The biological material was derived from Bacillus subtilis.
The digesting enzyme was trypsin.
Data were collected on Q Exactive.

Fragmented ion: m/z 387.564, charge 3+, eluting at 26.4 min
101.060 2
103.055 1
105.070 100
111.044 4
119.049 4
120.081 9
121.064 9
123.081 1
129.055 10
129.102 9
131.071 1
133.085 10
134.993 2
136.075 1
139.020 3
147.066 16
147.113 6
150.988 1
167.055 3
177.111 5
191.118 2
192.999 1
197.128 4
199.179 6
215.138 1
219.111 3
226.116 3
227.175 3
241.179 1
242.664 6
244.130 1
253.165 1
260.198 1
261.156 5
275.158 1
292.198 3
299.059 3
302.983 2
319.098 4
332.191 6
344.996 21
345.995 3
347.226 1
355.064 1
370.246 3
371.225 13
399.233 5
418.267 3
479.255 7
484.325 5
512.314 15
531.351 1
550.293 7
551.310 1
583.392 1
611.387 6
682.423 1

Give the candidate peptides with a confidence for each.
1. LREIVAFANK (confidence 0.99)

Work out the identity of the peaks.
Imm-F	120.081
y1-H2O	129.102
y1	147.113
b3-H2O 2+	191.118
y2-NH3	244.130
b2-NH3	253.165
y2	261.156
y3	332.191
b3	399.233
y4	479.255
a4	484.325
b4	512.314
y5	550.293
a5	583.392
b5	611.387
b6	682.423

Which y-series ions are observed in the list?
y1, y2, y3, y4 and y5.

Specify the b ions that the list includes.
b3, b4, b5 and b6.